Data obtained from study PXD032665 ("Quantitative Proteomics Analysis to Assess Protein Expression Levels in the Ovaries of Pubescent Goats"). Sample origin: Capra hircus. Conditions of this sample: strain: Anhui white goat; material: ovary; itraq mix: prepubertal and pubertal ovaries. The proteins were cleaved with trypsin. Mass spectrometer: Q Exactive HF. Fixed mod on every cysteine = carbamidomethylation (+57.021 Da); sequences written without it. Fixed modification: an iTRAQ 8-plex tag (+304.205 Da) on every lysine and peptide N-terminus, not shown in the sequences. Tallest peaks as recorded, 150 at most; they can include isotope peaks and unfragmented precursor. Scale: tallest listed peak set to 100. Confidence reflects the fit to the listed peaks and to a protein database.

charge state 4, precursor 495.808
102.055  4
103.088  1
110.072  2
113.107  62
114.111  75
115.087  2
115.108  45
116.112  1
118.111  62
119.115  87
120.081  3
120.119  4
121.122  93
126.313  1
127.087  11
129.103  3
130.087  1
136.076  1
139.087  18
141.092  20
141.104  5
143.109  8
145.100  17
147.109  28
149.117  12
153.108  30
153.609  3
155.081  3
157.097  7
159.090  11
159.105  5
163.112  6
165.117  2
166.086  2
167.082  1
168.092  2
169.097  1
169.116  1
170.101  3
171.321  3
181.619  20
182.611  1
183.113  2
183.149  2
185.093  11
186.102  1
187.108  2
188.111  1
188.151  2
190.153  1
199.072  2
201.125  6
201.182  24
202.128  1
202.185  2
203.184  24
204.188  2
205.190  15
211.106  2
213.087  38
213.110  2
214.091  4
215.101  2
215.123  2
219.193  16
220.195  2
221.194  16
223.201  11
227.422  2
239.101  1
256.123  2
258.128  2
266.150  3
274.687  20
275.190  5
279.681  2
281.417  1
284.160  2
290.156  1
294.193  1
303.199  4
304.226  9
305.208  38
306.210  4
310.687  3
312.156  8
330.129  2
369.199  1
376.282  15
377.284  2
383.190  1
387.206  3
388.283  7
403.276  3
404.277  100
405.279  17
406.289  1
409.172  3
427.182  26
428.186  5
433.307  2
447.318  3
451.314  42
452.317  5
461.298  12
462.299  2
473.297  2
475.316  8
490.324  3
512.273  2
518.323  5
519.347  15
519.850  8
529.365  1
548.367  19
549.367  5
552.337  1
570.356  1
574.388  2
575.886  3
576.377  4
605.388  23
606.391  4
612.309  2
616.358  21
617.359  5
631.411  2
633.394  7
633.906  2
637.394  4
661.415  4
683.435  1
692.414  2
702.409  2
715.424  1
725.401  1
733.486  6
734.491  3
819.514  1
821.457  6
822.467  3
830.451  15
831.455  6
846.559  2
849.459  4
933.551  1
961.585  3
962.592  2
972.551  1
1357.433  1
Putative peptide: VPDVDIKGPK
ID confidence: firm
Molecular formula: C69[13C]21H154N21[15N]3O24
Calculated mass: 1979.2183 Da
Matched intensity: 60%
Backbone bonds with an ion: 8 of 9
Measured neutral mass: 1979.203 Da
Order taken from the database: P2-D3
Annotated peaks: tag reporter at 113.11; tag reporter at 114.11; tag reporter at 115.11; tag reporter at 116.11; tag reporter at 118.11; tag reporter at 119.12; tag reporter at 120.12; tag reporter at 121.12; y2++ at 274.69; y2++ 13C at 275.19; y3++ at 303.20; intact tag at 305.21; intact tag 13C at 306.21; internal PDV at 312.16; internal DVD at 330.13; a1 at 376.28; a1 13C at 377.28; b1 at 404.28; b1 13C at 405.28; internal PDVD at 427.18; internal PDVD 13C at 428.19; y1-H2O at 433.31; y1 at 451.31; y1 13C at 452.32; y4++ at 519.35; y4++ 13C at 519.85; y2 at 548.37; y2 13C at 549.37; y5++ at 575.89; y3 at 605.39; y3 13C at 606.39; b3 at 616.36; b3 13C at 617.36; y6++ at 633.39; internal DIK at 661.42; b4 at 715.42; b5 at 830.45; b5 13C at 831.46